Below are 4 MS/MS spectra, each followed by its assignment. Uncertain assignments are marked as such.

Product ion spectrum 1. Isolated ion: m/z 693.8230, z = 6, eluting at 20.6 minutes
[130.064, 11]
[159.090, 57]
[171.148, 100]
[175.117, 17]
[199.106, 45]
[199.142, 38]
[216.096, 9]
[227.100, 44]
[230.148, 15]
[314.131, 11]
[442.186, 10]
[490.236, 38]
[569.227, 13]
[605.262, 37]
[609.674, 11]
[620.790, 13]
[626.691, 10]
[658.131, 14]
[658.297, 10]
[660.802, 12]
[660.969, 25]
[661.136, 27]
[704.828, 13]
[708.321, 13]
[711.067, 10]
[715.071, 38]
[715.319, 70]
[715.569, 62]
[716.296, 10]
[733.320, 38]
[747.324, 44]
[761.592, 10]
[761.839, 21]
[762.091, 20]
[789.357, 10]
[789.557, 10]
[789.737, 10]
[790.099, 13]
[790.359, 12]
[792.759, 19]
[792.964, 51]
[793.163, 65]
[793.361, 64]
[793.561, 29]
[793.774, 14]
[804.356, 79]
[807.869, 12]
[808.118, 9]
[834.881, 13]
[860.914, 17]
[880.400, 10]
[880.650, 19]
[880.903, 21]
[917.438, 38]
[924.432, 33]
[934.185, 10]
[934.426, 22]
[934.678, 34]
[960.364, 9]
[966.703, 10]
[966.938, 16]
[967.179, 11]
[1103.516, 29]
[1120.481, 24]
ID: VVPESQC(+57.02)QTETKPLAIHPC(+57.02)GDKNC(+57.02)PAHWLAQDWER (strong)
Theoretical neutral mass: 4156.9306 Da
Precursor mass error: -8.7 ppm
Explained peaks: 171.148 (a2) | 804.356 (y6) | 159.090 (imm W) | 199.106 (int(PE-CO)) | 227.100 (int(PE)) | 747.324 (y18^3) | 917.438 (y7) | 490.236 (y3) | 199.142 (b2) | 733.320 (y5) | 605.262 (y4) | 924.432 (y23^3) | 1103.516 (y8) | 661.136 (y33^6 13C2) | 660.969 (y33^6 13C) | 1120.481 (y18^2) | 175.117 (y1) | 230.148 (int(TK)) | 704.828 (y11^2) | 620.790 (y9^2) | 660.802 (y33^6) | 314.131 (int(PES)) | 716.296 (y5-NH3) | 442.186 (int(PESQ)) | 216.096 (int(SQ))

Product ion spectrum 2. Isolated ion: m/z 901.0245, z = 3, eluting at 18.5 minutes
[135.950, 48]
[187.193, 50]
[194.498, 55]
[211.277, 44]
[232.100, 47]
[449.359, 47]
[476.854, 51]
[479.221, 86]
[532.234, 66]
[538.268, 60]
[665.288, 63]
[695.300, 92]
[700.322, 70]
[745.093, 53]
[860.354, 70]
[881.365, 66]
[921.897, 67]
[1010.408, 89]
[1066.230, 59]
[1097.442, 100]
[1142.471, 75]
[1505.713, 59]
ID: TC(+57.02)RNPAC(+57.02)GPQWEM(+15.99)SEWSEC(+57.02)TAK (strong)
Theoretical neutral mass: 2700.0825 Da
Precursor mass error: -11.4 ppm
Explained peaks: 1097.442 (y9) | 695.300 (y6) | 1010.408 (y8) | 479.221 (y4) | 1142.471 (b10) | 860.354 (b7) | 700.322 (b6) | 881.365 (y7) | 532.234 (b4)

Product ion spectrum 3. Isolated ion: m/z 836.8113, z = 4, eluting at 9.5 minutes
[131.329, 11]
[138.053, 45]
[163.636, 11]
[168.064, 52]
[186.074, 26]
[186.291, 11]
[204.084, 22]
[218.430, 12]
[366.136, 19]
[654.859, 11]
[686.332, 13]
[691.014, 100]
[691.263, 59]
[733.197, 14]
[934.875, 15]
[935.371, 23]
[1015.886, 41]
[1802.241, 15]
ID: not identified

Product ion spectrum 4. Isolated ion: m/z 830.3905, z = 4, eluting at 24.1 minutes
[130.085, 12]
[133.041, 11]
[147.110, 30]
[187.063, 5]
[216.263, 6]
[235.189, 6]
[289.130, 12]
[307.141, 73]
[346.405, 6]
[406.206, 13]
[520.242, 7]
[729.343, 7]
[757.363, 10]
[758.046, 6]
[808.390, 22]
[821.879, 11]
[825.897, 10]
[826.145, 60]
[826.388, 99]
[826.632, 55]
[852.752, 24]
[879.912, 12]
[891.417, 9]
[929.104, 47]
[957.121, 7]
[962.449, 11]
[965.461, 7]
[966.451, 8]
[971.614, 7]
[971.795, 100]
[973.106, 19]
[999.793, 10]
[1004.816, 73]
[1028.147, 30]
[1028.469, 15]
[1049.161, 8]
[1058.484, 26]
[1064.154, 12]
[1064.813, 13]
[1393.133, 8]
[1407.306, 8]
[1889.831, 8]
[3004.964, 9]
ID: no confident match

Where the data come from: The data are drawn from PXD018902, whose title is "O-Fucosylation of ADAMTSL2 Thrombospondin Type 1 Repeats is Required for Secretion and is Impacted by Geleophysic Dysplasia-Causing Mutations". Sample: Mus musculus. The study maps glycan modifications on the thrombospondin type 1 repeats of ADAMTSL2, including O-fucosylation, glucose-fucose elongation, C-mannosylation and N-glycosylation. Recombinant mouse ADAMTSL2 (wild type or the geleophysic dysplasia mutant S641L) was expressed in HEK293T cells, purified and digested with trypsin or chymotrypsin for glycopeptide mass spectrometry. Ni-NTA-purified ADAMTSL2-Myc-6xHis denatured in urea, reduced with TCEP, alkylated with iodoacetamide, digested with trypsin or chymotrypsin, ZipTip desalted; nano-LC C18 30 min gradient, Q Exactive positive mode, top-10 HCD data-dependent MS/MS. Digest: trypsin. MS2 spectra: HCD, acquired on Q Exactive.